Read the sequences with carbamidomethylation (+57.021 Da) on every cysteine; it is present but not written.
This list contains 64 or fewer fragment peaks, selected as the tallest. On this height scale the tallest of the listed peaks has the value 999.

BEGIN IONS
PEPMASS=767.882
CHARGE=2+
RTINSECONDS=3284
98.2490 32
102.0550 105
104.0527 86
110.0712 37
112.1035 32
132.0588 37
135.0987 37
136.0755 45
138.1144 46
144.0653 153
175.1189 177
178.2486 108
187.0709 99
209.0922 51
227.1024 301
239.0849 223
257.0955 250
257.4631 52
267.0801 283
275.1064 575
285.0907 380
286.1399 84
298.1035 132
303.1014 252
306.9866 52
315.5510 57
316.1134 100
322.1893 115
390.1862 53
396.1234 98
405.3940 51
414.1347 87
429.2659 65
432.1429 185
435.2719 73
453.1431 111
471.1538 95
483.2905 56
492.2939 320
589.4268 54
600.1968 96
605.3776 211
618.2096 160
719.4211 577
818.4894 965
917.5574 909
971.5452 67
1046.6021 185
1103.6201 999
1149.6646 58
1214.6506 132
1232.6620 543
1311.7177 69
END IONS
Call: (+26)-EM(ox)EGEVVNIGLFR
Match probability: 80%
Peak assignments:
- 102.0550: immonium E
- 104.0527: immonium M
- 175.1189: y1
- 187.0709: EG internal
- 275.1064: a2
- 285.0907: b2-H2O
- 286.1399: GEV internal
- 298.1035: EGE-H2O internal
- 303.1014: b2
- 316.1134: EGE internal
- 322.1893: y2
- 414.1347: b3-H2O
- 432.1429: b3
- 435.2719: y3
- 471.1538: b4-H2O
- 492.2939: y4
- 600.1968: b5-H2O
- 605.3776: y5
- 618.2096: b5
- 719.4211: y6
- 818.4894: y7
- 917.5574: y8
- 1046.6021: y9
- 1103.6201: y10
- 1214.6506: y11-H2O
- 1232.6620: y11

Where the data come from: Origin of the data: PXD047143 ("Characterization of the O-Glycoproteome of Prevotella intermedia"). Source species: Prevotella intermedia ATCC 25611 = DSM 20706. Sample details: strain: ATCC 25611. Digested with trypsin. For these measurements the instrument was Orbitrap Fusion Lumos.